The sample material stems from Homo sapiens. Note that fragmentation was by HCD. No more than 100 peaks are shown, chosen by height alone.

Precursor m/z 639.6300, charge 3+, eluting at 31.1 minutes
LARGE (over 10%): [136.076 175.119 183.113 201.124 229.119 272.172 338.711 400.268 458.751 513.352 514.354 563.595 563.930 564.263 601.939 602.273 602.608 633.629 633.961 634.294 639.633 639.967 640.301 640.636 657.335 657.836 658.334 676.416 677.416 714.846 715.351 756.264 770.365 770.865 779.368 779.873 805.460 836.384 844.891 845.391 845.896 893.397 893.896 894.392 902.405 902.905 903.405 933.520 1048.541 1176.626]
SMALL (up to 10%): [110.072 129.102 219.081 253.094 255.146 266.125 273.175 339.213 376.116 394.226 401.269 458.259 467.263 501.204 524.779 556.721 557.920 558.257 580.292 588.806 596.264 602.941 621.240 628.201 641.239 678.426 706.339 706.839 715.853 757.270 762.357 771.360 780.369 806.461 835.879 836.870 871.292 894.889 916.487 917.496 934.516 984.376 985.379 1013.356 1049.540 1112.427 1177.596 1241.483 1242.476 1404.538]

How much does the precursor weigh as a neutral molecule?
With 1.00728 as the proton mass, (m/z − 1.00728) × 3 = 1915.868 Da.

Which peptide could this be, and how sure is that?
LDMEDHQDQEYIKPR - firm, 99%

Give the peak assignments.
175.119 = y1, 272.172 = y2, 400.268 = y3, 513.352 = y4, 676.416 = y5, 338.711 = y5++, 805.460 = y6, 933.520 = y7, 467.263 = y7++, 1048.541 = y8, 524.779 = y8++, 588.806 = y9++, 657.335 = y10++, 714.846 = y11++, 779.368 = y12++, 844.891 = y13++, 563.595 = y13+++, 902.405 = y14++, 601.939 = y14+++, 229.119 = b2, 984.376 = b8, 1112.427 = b9, 556.721 = b9++, 1241.483 = b10, 621.240 = b10++, 1404.538 = b11, 255.146 = y2-NH3, 394.226 = y6-H2O++, 916.487 = y7-NH3, 458.259 = y7-H2O++, 458.751 = y7-NH3++, 580.292 = y9-NH3++, 706.339 = y11-NH3++, 770.365 = y12-H2O++, 835.879 = y13-H2O++, 836.384 = y13-NH3++, 893.397 = y14-H2O++, 893.896 = y14-NH3++, 201.124 = a2, 633.629 = precursor-H2O+++, 633.961 = precursor-NH3+++, 639.633 = precursor+++, 253.094 = internal DH, 266.125 = internal HQ, 376.116 = internal DME, 110.072 = H immonium, 136.076 = Y immonium, 273.175 = y2 isotope, 339.213 = y5++ isotope, 401.269 = y3 isotope, 514.354 = y4 isotope, 563.930 = y13+++ isotope, 564.263 = y13+++ 2nd isotope, 602.273 = y14+++ isotope, 602.608 = y14+++ 2nd isotope, 602.941 = y14+++ 3rd isotope, 634.294 = precursor-NH3+++ isotope, 639.967 = precursor+++ isotope, 640.301 = precursor+++ 2nd isotope, 640.636 = precursor+++ 3rd isotope, 657.836 = y10++ isotope, 658.334 = y10++ 2nd isotope, 677.416 = y5 isotope, 706.839 = y11-NH3++ isotope, 715.351 = y11++ isotope, 715.853 = y11++ 2nd isotope, 770.865 = y12-H2O++ isotope, 771.360 = y12-H2O++ 2nd isotope, 779.873 = y12++ isotope, 780.369 = y12++ 2nd isotope, 806.461 = y6 isotope, 845.391 = y13++ isotope, 845.896 = y13++ 2nd isotope, 894.392 = y14-NH3++ isotope, 894.889 = y14-NH3++ 2nd isotope, 902.905 = y14++ isotope, 903.405 = y14++ 2nd isotope, 917.496 = y7-NH3 isotope, 934.516 = y7 isotope, 985.379 = b8 isotope, 1049.540 = y8 isotope, 1242.476 = b10 isotope